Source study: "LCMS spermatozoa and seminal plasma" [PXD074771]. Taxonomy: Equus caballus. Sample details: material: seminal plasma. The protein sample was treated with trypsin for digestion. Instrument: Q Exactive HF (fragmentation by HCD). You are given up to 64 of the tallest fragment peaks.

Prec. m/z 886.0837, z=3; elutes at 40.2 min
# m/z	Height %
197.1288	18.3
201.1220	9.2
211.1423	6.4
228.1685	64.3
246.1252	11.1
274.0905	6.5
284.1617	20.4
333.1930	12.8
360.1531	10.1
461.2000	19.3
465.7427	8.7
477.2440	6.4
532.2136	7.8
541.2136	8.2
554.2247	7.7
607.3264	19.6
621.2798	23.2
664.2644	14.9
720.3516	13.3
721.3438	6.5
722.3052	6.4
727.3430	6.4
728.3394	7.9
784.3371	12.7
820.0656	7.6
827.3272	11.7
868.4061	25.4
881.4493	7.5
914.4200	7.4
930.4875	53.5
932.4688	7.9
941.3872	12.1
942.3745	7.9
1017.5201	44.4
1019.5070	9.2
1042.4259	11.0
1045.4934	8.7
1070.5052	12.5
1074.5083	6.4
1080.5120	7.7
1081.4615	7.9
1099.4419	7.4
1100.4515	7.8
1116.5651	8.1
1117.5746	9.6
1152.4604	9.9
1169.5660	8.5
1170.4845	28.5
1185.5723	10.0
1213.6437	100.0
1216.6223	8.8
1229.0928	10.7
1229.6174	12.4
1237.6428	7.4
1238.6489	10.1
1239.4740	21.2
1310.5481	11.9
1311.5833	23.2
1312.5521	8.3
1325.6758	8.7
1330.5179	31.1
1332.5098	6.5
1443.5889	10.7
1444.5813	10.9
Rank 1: EYSHFYNTGAC[Carbamidomethyl]IPVSPLVC[Carbamidomethyl]QWK, 0.99
Mass error: +1.6 ppm
Matched intensity: 55%
Bonds covered: 15 of 21
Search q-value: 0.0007
Source protein: Metalloproteinase inhibitor 2 (A0A3Q2H3B8)
Position in protein: 170-191
Neutral mass: 2655.229 Da
Termini: one end was not made by the enzyme
Fragment assignments:
- 197.1288: int PV
- 211.1423: int IP
- 284.1617: int PVS
- 333.1930: y2
- 465.7427: y7++
- 541.2136: b9-H2O++
- 607.3264: y10++
- 621.2798: y4
- 664.2644: b5
- 720.3516: y5
- 722.3052: b12++
- 827.3272: b6
- 930.4875: y7
- 941.3872: b7
- 1017.5201: y8
- 1042.4259: b8
- 1070.5052: y18++
- 1099.4419: b9
- 1100.4515: b9 M+1
- 1116.5651: y9
- 1117.5746: y9 M+1
- 1152.4604: b10-H2O
- 1170.4845: b10
- 1213.6437: y10
- 1330.5179: b11
- 1443.5889: b12
- 1444.5813: b12 M+1